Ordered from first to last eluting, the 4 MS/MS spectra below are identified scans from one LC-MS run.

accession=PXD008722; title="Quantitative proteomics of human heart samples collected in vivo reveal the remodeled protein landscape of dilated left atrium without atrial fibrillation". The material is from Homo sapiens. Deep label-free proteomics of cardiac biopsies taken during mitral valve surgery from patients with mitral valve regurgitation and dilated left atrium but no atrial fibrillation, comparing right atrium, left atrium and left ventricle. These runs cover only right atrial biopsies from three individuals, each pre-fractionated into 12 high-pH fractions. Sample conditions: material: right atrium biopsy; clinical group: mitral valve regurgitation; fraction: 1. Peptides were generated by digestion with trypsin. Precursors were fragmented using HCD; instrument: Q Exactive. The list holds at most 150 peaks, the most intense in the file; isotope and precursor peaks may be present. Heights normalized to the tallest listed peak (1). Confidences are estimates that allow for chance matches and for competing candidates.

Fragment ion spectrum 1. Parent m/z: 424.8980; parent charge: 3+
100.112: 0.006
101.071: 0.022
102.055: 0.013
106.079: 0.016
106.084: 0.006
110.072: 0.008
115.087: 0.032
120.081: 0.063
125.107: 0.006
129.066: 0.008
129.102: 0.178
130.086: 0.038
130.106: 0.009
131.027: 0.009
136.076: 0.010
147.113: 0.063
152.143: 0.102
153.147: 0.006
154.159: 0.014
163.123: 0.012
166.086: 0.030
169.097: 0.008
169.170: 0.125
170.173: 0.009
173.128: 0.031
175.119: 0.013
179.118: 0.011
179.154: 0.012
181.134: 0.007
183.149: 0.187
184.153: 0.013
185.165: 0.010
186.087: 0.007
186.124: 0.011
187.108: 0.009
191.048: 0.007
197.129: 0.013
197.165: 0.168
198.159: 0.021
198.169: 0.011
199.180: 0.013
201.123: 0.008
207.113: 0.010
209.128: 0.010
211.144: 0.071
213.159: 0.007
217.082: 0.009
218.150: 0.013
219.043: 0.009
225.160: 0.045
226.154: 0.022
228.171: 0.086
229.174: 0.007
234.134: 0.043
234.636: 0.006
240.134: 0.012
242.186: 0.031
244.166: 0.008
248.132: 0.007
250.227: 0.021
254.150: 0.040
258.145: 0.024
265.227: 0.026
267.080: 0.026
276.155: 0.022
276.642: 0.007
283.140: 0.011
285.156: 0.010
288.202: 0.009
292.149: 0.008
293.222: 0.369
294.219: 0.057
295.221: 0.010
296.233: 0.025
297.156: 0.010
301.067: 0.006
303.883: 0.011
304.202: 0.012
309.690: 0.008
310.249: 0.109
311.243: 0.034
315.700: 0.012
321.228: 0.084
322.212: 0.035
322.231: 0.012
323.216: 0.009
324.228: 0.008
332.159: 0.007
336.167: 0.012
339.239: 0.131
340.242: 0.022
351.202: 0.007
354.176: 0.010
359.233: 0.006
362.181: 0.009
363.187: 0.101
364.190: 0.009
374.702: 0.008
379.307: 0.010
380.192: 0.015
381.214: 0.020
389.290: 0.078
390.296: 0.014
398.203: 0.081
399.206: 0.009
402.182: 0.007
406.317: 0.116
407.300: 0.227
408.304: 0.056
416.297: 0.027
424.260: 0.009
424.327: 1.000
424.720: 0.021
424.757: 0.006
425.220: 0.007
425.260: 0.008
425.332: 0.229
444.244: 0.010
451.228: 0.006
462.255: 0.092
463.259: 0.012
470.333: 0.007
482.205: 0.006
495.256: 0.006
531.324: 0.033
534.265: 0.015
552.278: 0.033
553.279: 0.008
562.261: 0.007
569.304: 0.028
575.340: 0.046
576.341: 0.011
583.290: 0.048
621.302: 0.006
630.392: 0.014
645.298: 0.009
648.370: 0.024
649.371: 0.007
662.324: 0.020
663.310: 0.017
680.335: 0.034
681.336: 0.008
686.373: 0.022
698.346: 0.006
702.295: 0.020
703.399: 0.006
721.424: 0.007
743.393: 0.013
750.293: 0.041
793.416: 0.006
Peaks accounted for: 101.071 imm Q | 102.055 a1 | 129.102 y1-H2O | 130.086 y1-NH3 | 130.106 y1-H2O isotope | 147.113 y1 | 248.132 b5-H2O^2 | 258.145 y2-H2O | 276.155 y2 | 276.642 b6-H2O^2 | 297.156 b3-H2O | 363.187 y3 | 364.190 y3 isotope | 398.203 b4-H2O | 399.206 b4-H2O isotope | 444.244 y4-H2O | 462.255 y4 | 463.259 y4 isotope | 495.256 b5-H2O | 552.278 b6-H2O | 553.279 b6-H2O isotope | 575.340 y5 | 576.341 y5 isotope | 680.335 b7-H2O | 681.336 b7-H2O isotope | 686.373 y6-NH3 | 698.346 b7 | 703.399 y6 | 743.393 y7-NH3 | 793.416 b8-H2O
Plausible peptides:
1. EGKTPGQIVSEK (confidence 90%)
Elemental formula: C54H93N15O20
Backbone bonds with an ion: 6 of 11
Taxon: Homo sapiens

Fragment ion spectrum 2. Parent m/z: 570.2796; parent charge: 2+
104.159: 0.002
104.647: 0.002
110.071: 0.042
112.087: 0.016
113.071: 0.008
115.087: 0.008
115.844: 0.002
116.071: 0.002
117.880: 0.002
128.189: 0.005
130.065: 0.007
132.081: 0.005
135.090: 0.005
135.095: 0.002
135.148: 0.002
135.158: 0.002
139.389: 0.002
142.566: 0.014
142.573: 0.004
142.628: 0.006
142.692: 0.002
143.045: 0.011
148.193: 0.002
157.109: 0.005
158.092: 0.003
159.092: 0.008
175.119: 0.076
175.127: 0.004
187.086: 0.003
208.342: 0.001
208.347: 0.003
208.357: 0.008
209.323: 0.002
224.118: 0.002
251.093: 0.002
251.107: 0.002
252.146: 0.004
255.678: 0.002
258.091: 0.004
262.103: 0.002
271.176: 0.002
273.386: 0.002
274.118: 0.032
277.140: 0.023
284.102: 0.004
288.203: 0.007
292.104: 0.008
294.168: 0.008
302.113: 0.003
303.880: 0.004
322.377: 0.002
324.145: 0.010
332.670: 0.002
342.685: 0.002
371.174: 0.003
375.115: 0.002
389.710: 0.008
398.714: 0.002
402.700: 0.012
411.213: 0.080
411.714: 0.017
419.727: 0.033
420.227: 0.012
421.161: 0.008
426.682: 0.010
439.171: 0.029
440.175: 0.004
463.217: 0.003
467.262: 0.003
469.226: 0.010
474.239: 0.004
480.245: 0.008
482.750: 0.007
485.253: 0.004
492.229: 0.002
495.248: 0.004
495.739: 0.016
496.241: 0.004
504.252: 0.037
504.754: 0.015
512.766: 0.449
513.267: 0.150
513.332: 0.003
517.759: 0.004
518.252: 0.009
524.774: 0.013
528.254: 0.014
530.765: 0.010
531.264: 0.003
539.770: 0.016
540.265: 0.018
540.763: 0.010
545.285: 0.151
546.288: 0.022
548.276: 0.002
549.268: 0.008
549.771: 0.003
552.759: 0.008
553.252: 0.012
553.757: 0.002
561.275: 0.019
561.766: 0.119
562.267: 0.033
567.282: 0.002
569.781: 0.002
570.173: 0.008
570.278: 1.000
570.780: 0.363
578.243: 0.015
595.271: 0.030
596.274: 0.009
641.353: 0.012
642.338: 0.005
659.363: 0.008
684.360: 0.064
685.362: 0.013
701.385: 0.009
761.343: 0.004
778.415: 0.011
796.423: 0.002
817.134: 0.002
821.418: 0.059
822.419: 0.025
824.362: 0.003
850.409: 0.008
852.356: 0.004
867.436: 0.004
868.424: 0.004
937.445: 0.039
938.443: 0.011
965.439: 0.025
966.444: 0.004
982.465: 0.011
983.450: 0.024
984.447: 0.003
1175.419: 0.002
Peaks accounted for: 110.071 imm H | 112.087 imm R-NH3 | 157.109 y1-H2O | 158.092 y1-NH3 | 159.092 imm W | 175.119 y1 | 258.091 int PC[+57.0215] | 271.176 y2-NH3 | 274.118 a2 | 284.102 b2-H2O | 288.203 y2 | 294.168 int HR | 302.113 b2 | 324.145 int WH | 342.685 y5-NH3^2 | 371.174 int PC[+57.0215]L | 411.213 y6-NH3^2 | 411.714 y6-NH3^2 isotope | 419.727 y6^2 | 420.227 y6^2 isotope | 421.161 b3-H2O | 426.682 b6^2 | 439.171 b3 | 440.175 b3 isotope | 480.245 int WHR | 504.252 y7-NH3^2 | 504.754 y7-NH3^2 isotope | 512.766 y7^2 | 513.267 y7^2 isotope | 528.254 y4-NH3 | 545.285 y4 | 546.288 y4 isotope | 561.275 precursor-H2O^2 | 561.766 precursor-NH3^2 | 562.267 precursor-NH3^2 isotope | 567.282 a4 | 570.278 precursor^2 | 570.780 precursor^2 isotope | 578.243 b4-NH3 | 595.271 b4 | 596.274 b4 isotope | 684.360 y5-NH3 | 685.362 y5-NH3 isotope | 701.385 y5 | 821.418 y6-NH3 | 822.419 y6-NH3 isotope | 824.362 a6 | 852.356 b6 | 937.445 a7 | 938.443 a7 isotope | 965.439 b7 | 966.444 b7 isotope
Plausible peptides:
1. DWHRPC[+57.0215]LR (confidence 99%)
Elemental formula: C49H74N18O12S
Backbone bonds with an ion: 6 of 7
Taxon: Homo sapiens

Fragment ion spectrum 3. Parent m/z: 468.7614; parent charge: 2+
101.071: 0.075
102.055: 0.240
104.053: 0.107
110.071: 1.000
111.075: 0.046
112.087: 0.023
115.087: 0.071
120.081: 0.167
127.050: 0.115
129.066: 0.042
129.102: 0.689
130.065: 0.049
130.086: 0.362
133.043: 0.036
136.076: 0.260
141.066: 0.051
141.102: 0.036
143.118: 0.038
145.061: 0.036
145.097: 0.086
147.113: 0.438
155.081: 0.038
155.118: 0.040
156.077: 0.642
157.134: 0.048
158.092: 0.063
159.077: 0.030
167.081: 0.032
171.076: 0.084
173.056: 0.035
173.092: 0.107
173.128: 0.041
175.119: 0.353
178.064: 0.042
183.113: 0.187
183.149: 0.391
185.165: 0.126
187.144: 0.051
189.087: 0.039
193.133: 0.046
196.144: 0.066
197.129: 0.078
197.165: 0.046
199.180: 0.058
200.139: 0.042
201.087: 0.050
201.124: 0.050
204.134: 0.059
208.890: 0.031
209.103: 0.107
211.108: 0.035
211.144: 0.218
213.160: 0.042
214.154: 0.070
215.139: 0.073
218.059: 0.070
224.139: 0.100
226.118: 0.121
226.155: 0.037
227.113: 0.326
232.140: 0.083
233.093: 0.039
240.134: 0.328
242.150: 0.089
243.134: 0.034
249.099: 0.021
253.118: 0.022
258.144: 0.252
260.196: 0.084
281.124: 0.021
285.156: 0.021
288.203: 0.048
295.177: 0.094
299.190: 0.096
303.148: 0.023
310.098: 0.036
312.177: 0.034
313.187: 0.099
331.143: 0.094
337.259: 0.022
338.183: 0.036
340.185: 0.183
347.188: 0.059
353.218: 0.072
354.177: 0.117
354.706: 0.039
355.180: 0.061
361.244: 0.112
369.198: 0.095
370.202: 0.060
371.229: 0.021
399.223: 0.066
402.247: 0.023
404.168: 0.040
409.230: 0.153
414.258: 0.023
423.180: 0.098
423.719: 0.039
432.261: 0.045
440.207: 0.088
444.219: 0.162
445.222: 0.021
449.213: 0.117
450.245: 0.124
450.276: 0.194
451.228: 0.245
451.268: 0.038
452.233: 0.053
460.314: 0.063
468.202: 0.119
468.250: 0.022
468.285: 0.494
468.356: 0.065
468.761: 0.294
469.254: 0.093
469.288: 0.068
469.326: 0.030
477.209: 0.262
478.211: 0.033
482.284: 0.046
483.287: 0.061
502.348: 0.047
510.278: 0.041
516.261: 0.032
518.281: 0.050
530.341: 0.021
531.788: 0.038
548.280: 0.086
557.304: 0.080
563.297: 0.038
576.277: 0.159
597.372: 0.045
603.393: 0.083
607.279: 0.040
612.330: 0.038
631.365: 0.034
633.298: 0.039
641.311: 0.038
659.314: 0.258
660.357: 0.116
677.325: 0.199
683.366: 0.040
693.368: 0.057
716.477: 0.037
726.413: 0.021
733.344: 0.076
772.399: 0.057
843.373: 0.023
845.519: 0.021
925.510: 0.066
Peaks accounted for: 101.071 imm Q | 102.055 imm E | 110.071 imm H | 111.075 imm H isotope | 129.102 y1-H2O | 130.086 y1-NH3 | 147.113 y1 | 183.113 a2 | 211.108 b2 | 260.196 y2 | 299.190 y5^2 | 338.183 int HVT | 354.706 y6-H2O^2 | 361.244 y3 | 449.213 a4 | 451.268 int HVTI | 460.314 y4 | 468.761 precursor^2 | 477.209 b4 | 478.211 b4 isotope | 548.280 a5 | 576.277 b5 | 597.372 y5 | 659.314 b6-H2O | 677.325 b6 | 726.413 y6 | 772.399 b7-H2O
Plausible peptides:
1. [-17.0265]-QVEHVTIK (confidence 99%)
Elemental formula: C42H69N11O13
Backbone bonds with an ion: 6 of 7
Taxon: Homo sapiens

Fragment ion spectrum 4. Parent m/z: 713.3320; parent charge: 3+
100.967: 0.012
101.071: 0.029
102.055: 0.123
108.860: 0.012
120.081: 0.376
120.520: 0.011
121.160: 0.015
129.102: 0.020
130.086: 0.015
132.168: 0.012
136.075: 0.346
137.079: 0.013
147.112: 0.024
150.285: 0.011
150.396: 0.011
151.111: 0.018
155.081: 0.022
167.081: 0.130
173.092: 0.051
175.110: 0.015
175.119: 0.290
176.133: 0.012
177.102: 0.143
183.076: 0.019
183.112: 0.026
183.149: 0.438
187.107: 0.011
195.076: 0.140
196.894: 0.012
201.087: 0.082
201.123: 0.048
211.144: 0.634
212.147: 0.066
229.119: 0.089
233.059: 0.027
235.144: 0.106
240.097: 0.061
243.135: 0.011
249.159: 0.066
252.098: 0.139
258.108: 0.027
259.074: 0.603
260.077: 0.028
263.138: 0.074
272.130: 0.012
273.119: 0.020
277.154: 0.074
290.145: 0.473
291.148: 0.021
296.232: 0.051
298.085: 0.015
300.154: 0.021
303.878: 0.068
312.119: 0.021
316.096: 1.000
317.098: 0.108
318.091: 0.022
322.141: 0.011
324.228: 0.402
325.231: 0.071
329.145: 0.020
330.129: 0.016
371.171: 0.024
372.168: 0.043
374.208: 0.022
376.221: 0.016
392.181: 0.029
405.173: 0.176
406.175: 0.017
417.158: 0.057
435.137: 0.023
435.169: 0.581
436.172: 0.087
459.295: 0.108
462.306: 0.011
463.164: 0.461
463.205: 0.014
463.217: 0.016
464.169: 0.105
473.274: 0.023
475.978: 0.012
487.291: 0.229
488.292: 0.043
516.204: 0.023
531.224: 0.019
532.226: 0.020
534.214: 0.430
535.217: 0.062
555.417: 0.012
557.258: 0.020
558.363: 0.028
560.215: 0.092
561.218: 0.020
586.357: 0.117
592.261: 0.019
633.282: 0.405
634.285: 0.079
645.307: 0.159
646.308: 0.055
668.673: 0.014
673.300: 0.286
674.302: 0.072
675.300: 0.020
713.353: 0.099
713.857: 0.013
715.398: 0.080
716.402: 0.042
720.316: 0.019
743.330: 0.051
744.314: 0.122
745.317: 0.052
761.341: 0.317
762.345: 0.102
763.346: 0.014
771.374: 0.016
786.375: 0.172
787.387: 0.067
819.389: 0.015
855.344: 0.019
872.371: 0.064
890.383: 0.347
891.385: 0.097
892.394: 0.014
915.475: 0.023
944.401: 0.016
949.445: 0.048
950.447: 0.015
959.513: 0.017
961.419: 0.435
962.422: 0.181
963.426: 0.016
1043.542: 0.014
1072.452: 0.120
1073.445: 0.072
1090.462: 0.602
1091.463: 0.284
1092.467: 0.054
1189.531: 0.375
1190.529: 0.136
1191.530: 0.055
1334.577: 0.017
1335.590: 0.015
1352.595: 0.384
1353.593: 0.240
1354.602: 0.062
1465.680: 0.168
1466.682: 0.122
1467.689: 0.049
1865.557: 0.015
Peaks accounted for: 101.071 imm Q | 102.055 imm E | 120.081 imm F | 136.075 imm Y | 137.079 imm Y isotope | 173.092 int EA-CO | 175.119 y1 | 183.076 int EA-H2O | 183.149 int PL-CO | 195.076 b2-CH4SO | 201.087 int EA | 201.123 int VE-CO | 211.144 int PL | 212.147 int PL isotope | 229.119 int VE | 235.144 int YV-CO | 240.097 int EQ-H2O | 249.159 int IY-CO | 252.098 b3-CH4SO | 258.108 int EQ | 259.074 b2 | 260.077 b2 isotope | 263.138 int YV | 273.119 y2-NH3 | 277.154 int IY | 290.145 y2 | 291.148 y2 isotope | 298.085 b3-H2O | 300.154 int VEA | 312.119 int EAE-H2O | 316.096 b3 | 317.098 b3 isotope | 324.228 int PLI | 325.231 int PLI isotope | 329.145 int AEQ | 330.129 int EAE | 372.168 y6-H2O^2 | 376.221 int IYV | 392.181 int YVE | 405.173 y3 | 406.175 y3 isotope | 435.169 a4 | 436.172 a4 isotope | 463.164 b4 | 463.217 int YVEA | 464.169 b4 isotope | 487.291 int PLIY | 488.292 int PLIY isotope | 516.204 y4-H2O | 534.214 y4 | 535.217 y4 isotope | 560.215 b5 | 561.218 b5 isotope | 586.357 int PLIYV | 633.282 y5 | 634.285 y5 isotope | 645.307 a6 | 646.308 a6 isotope | 673.300 b6 | 674.302 b6 isotope | 675.300 b6 2nd isotope | 715.398 int PLIYVE | 716.402 int PLIYVE isotope | 743.330 y6-H2O | 744.314 y6-NH3 | 745.317 y6-NH3 isotope | 761.341 y6 | 762.345 y6 isotope | 763.346 y6 2nd isotope | 872.371 y7-H2O | 890.383 y7 | 891.385 y7 isotope | 892.394 y7 2nd isotope | 944.401 y8-NH3 | 949.445 b8 | 950.447 b8 isotope | 961.419 y8 | 962.422 y8 isotope | 963.426 y8 2nd isotope | 1072.452 y9-H2O | 1090.462 y9 | 1091.463 y9 isotope | 1092.467 y9 2nd isotope | 1189.531 y10 | 1190.529 y10 isotope | 1191.530 y10 2nd isotope | 1334.577 y11-H2O | 1335.590 y11-H2O isotope | 1352.595 y11 | 1353.593 y11 isotope | 1354.602 y11 2nd isotope | 1465.680 y12 | 1466.682 y12 isotope | 1467.689 y12 2nd isotope
Plausible peptides:
1. [-17.0265]-QM[+15.9949]GFPLIYVEAEQVEDDR (confidence 99%)
Elemental formula: C94H140N22O33S
Backbone bonds with an ion: 16 of 17
Taxon: Homo sapiens